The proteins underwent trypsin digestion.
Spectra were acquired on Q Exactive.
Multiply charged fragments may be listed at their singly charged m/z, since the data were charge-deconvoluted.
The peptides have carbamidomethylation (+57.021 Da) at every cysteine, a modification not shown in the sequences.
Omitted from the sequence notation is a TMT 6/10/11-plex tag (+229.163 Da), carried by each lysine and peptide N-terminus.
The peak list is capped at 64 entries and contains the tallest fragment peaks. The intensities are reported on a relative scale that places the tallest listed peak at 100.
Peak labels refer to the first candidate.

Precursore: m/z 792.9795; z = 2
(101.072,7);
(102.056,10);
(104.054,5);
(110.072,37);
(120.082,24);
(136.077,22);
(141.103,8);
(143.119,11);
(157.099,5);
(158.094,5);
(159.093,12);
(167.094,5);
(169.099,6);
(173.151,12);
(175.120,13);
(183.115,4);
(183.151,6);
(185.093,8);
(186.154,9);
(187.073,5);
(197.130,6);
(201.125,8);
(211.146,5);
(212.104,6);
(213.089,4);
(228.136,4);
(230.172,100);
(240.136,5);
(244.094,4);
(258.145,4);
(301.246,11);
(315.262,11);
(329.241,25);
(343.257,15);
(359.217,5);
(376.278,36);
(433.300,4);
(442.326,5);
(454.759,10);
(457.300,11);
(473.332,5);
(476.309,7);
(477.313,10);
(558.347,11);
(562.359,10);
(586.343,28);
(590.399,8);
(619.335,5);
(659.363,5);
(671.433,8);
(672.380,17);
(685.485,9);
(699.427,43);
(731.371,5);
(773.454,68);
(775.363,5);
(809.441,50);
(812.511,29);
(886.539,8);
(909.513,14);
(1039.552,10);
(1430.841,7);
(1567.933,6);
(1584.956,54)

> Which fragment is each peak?
102.056,immonium E
159.093,immonium W
230.172,intact tag
315.262,a1
343.257,b1
376.278,y1
457.300,b2
558.347,a3
562.359,y2
586.343,b3
671.433,a4
699.427,b4
773.454,y4
812.511,b5
886.539,y5
1584.956,prec

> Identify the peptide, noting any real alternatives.
LNELIPNWK
Posterior probability: 99%
Competing matches: nothing close

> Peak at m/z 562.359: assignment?
The ion y2 gives the peak at m/z 562.359; it corresponds to the last 2 residues (WK), charge 1+.

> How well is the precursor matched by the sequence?
The mass error is +0.2 ppm, as the calculated m/z is 792.9793.